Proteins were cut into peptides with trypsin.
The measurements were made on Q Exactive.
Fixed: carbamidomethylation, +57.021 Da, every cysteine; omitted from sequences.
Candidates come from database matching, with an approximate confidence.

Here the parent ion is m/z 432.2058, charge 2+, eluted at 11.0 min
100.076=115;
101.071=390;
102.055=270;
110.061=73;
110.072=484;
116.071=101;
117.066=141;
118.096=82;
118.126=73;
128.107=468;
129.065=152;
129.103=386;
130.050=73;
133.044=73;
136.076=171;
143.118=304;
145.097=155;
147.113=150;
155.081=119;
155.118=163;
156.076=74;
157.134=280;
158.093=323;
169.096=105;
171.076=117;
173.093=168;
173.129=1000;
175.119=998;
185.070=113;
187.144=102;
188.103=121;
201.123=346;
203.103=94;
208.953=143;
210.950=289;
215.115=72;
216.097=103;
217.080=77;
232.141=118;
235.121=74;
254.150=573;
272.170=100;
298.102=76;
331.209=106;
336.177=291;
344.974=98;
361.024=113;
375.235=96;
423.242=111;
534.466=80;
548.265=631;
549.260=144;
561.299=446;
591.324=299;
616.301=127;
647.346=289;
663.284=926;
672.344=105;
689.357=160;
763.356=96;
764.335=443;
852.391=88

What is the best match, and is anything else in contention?
VTDGCVGR (99%)

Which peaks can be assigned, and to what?
a(2) = 173.13, y(1) = 175.12, y(6) = 663.28, y(5) = 548.27, y(7) = 764.34, b(2) = 201.12, y(1)-17 = 158.09, y(2) = 232.14, y(3) = 331.21, imm(C(cam)) = 133.04, y(2)-17 = 215.12

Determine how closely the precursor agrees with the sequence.
The mass error is +0.4 ppm, as the calculated m/z is 432.2056.

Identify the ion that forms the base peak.
The ion observed at m/z 173.129 is a(2). It represents the first 2 residues (VT), charge 1+, minus CO.

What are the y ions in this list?
y1, y2, y3, y5, y6 and y7.

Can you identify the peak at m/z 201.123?
m/z 201.123 is assigned as b(2), that is, the first 2 residues (VT), charge 1+.